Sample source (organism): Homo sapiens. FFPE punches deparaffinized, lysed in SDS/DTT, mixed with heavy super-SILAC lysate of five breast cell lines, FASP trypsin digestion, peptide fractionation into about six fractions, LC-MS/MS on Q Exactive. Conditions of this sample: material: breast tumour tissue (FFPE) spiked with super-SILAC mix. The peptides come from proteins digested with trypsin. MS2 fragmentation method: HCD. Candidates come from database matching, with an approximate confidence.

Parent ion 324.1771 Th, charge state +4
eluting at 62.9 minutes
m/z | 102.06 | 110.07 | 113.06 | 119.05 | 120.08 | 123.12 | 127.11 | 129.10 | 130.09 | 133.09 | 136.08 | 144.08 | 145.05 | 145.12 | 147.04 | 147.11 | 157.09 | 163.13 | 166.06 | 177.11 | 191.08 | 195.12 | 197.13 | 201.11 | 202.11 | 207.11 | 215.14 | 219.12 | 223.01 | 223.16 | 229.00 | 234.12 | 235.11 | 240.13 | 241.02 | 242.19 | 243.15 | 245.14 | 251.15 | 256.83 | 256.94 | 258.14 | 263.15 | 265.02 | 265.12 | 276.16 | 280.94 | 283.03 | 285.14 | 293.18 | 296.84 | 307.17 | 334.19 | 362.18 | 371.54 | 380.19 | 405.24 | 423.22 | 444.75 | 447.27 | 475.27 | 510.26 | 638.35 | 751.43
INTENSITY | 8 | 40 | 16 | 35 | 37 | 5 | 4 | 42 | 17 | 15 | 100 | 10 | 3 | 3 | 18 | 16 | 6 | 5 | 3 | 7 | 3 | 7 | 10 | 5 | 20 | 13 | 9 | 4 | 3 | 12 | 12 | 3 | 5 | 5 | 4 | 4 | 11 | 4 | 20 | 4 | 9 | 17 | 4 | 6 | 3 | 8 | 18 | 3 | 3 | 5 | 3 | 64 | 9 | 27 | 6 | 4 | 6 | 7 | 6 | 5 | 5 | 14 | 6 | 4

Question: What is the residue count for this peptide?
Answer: A total of 10 residues.

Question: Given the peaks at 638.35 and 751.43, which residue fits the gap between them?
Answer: A residue mass of 113.08, that of leucine or isoleucine (L/I), matches the observed gap of 113.08.

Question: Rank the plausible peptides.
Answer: YELHLKSFEK
Reliability: confident
Runners-up: nothing close

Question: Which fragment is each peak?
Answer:
102.06 imm E
110.07 imm H
120.08 imm F
129.10 y1-H2O
130.09 y1-NH3
136.08 imm Y
147.11 y1
251.15 y6 3+
258.14 y2-H2O
265.12 a2
276.16 y2
296.84 y7 3+
362.18 internal ELH-H2O
380.19 internal ELH
423.22 y3
444.75 y7 2+
510.26 y4
638.35 y5
751.43 y6

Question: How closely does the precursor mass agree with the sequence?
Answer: Since the calculated m/z is 324.1764, the error works out to +2.2 ppm.

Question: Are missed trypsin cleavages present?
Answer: Count: 1. Location: after K6.

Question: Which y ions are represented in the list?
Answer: y1, y2, y3, y4, y5, y6 and y7.